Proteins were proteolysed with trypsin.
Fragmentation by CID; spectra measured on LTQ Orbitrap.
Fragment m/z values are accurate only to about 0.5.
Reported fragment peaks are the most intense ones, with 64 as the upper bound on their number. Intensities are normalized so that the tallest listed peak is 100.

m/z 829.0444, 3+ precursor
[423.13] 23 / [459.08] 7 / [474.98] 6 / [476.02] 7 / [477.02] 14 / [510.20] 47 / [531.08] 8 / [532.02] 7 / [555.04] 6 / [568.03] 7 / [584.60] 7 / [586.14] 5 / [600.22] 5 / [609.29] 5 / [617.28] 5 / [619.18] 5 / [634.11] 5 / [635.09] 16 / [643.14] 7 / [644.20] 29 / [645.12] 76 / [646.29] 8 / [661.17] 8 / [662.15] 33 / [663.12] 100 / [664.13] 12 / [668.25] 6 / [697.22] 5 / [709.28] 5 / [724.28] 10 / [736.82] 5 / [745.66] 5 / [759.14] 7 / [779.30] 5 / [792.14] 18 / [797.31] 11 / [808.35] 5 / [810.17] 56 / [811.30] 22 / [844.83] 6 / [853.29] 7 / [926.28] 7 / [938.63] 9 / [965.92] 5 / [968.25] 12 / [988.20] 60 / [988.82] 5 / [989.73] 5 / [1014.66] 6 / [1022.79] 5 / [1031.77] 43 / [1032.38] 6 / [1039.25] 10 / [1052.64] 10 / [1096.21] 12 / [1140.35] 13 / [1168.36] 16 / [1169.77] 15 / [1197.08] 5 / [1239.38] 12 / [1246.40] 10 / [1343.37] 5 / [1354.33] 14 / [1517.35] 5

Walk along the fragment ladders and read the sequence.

The precursor at m/z 829.0444, charge 3+, has a neutral mass of 2484.111 Da.

y series (read from the C-terminus; start 19.018, water plus a proton):
y(n) 423.13: +404.11 = a gap (residues unknown)
y(n) 510.20: +87.07 = S
y(n) 609.29: +99.09 = V
y(n) 724.28: +114.99 = D
y(n) 853.29: +129.01 = E
y(n) 968.25: +114.96 = D
y(n) 1246.40: +278.15 = maybe D + Y, or F + M, or M + M(+15.99); order not shown
The gap from the last y ion to the whole peptide (MH+) is 1238.72, which corresponds to a gap (residues unknown)

b fragments, read from the N-terminus, starting with one proton (1.007):
b(n) 555.04: +554.03 = a gap (residues unknown)
b(n) 668.25: +113.21 = L/I
b(n) 797.31: +129.06 = E
b(n) 926.28: +128.97 = E
b(n) 1039.25: +112.97 = L/I
b(n) 1168.36: +129.11 = E
b(n) 1239.38: +71.02 = A
b(n) 1354.33: +114.95 = D
b(n) 1517.35: +163.02 = Y

Combined: (554.03 Da)LEELEADYDEDVS(404.11 Da). These steps give only the mass of each gap. Any L could be I.

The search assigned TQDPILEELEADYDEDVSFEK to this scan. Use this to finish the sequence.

The gap of 554.03 is TQDPI, calculated 554.270.
The gap of 404.11 is FEK, calculated 404.206.
Calculated mass 2484.107 Da; observed 2484.111 Da.

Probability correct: 99%
Labelled peaks: 423.13 y3, 510.20 y4, 609.29 y5, 724.28 y6, 853.29 y7, 968.25 y8, 1246.40 y10, 844.83 y14++, 965.92 y16++, 555.04 b5, 668.25 b6, 797.31 b7, 926.28 b8, 1039.25 b9, 1168.36 b10, 584.60 b10++, 1239.38 b11, 1354.33 b12, 1517.35 b13, 759.14 b13++, 938.63 b16++, 988.20 b17++, 1031.77 b18++, 1169.77 b20++, 779.30 b7-H2O, 1096.21 b19-H2O++